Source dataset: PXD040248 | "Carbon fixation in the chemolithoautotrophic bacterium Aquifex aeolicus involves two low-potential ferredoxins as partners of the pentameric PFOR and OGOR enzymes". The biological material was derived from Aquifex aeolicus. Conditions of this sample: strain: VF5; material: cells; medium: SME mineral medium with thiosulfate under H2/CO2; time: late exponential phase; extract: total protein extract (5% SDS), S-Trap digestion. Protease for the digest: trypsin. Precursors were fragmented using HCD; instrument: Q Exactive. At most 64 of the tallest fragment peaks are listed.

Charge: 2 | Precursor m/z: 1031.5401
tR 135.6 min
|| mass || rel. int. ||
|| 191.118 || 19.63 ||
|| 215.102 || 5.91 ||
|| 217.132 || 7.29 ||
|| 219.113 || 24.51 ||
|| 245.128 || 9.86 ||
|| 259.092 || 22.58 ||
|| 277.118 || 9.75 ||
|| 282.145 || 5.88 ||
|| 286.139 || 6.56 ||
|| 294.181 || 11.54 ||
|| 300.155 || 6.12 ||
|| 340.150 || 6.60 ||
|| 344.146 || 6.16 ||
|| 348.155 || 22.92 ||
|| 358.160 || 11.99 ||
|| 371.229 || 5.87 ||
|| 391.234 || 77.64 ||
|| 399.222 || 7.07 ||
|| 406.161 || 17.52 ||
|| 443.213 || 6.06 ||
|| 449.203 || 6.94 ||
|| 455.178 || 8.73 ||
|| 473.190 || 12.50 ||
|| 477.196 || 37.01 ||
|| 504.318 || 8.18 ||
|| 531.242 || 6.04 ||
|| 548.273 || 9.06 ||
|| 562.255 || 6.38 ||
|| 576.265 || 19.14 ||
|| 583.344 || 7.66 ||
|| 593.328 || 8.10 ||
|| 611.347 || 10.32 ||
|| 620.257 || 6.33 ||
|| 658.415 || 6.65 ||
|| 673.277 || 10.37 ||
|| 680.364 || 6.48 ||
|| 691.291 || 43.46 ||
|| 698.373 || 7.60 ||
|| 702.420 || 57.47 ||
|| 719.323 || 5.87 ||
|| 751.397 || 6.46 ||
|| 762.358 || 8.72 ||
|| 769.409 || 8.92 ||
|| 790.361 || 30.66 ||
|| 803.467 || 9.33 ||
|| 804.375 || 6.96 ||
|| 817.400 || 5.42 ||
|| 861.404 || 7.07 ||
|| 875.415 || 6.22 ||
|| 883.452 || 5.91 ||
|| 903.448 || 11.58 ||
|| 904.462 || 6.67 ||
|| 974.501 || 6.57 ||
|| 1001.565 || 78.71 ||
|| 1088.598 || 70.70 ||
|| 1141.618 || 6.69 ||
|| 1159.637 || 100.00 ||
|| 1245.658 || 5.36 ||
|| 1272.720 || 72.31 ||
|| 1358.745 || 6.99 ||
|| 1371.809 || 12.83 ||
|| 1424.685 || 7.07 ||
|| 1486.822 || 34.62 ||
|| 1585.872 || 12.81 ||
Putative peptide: AFEEVDVIASPTTPTLPFK
Probability correct: 0.99
Mods: none | Elemental formula: C96H148N20O30 | Error: -0.7 ppm | Share of listed intensity explained: 84% | Bond coverage: 14 of 18 | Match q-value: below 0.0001 | Protein match: Glutamyl-tRNA(Gln) amidotransferase subunit A (gatA, O66610) | Precursor neutral mass: 2061.066 Da
Fragment assignments: y2 294.181, y3 391.234, y4 504.318, y6 702.420, y7 803.467, y9 1001.565, y10 1088.598, y11 1159.637, y12 1272.720, y14 1486.822, y15 1585.872, b2 219.113, b3 348.155, b4 477.196, b5 576.265, b6 691.291, b7 790.361, b8 903.448, y11-H2O 1141.618, b6-H2O 673.277, a2 191.118, a4 449.203, a5 548.273, internal VD 215.102, internal PF-CO 217.132, internal PF 245.128, internal EE 259.092, internal FE 277.118, internal PTT-H2O 282.145, internal SPT 286.139, internal PTT 300.155, internal EEV-H2O 340.150, internal EVD 344.146, internal EEV 358.160, internal VIAS 371.229, internal DVIA 399.222, internal FEE 406.161, internal EVDV 443.213, internal EEVD 473.190